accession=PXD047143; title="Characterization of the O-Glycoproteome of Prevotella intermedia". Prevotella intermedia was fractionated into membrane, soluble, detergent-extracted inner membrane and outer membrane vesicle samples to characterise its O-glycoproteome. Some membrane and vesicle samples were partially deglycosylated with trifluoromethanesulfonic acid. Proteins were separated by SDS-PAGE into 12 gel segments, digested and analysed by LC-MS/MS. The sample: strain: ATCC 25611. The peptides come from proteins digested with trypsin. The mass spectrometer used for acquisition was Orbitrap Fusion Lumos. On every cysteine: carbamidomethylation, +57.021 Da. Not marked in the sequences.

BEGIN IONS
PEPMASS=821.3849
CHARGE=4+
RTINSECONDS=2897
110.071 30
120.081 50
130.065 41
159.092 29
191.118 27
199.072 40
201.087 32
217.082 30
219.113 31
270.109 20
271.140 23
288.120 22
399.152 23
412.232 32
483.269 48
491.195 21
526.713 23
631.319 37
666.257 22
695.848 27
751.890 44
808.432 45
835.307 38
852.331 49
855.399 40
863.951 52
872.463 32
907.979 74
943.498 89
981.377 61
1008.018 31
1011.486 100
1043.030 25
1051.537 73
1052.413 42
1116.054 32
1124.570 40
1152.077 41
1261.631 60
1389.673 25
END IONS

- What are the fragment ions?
  110.071	imm(H)
120.081	imm(F)
159.092	imm(W)
191.118	a2
199.072	internal ES-18
201.087	internal AE
217.082	internal ES
219.113	b2
270.109	internal AES-18
271.140	internal AAQ
288.120	internal AES
412.232	y3
483.269	y4
631.319	y11^2
666.257	b6
751.890	y13^2
808.432	y14^2
835.307	b7-17
852.331	b7
855.399	y7
863.951	y15-17^2
872.463	y15^2
907.979	y16^2
943.498	y17^2
981.377	b8
1008.018	y18^2
1011.486	y9
1043.030	y19-17^2
1051.537	y19^2
1052.413	b9
1116.054	y20^2
1124.570	y10
1261.631	y11

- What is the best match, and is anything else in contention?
  FAEM(+15.99)NGWEAESEAAQLLQHLGVQEDAHQK
ID confidence: very high
Close rivals: -

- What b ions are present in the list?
  b2, b6, b7, b8 and b9.

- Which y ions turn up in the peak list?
  y3, y4, y7, y9, y10, y11, y13, y14, y15, y16, y17, y18, y19 and y20.

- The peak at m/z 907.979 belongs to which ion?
  The signal at m/z 907.979 is annotated y16^2: the last 16 residues (AQLLQHLGVQEDAHQK), charge 2+.